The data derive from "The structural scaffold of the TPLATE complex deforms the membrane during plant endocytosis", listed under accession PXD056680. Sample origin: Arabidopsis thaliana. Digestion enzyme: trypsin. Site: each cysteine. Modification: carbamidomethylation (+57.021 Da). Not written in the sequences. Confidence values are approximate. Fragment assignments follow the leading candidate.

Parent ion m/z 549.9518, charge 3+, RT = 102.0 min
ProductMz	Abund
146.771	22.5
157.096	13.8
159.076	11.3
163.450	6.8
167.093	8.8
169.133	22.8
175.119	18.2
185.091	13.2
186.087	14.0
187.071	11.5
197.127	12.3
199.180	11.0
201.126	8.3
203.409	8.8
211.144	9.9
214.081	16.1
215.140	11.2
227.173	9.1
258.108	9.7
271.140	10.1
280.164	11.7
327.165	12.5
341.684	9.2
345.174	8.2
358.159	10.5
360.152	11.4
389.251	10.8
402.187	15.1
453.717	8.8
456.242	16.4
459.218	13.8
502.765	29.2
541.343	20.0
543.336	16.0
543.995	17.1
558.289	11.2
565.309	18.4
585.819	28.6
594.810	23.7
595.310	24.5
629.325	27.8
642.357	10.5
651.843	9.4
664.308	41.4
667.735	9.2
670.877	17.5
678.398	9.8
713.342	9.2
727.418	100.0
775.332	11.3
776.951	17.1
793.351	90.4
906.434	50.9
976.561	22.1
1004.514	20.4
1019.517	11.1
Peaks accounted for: y1 (175.12) | y3 (389.25) | y5 (664.31) | y6 (793.35) | y7 (906.43) | y7++ (453.72) | y8 (1019.52) | y10++ (595.31) | b4 (360.15) | b5 (459.22) | b6 (558.29) | b7 (629.33) | y6-H2O (775.33) | internal LED (358.16)
Match: SSNAVVAILEDCTIR - 99%
PTMs: only the fixed ones
Formula: C68H118N20O25S
Calculated monoisotopic mass: 1646.8298 Da
Precursor mass error: +2.3 ppm
Bonds covered: 9 of 14
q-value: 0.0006
Cleavage: one end was not made by the enzyme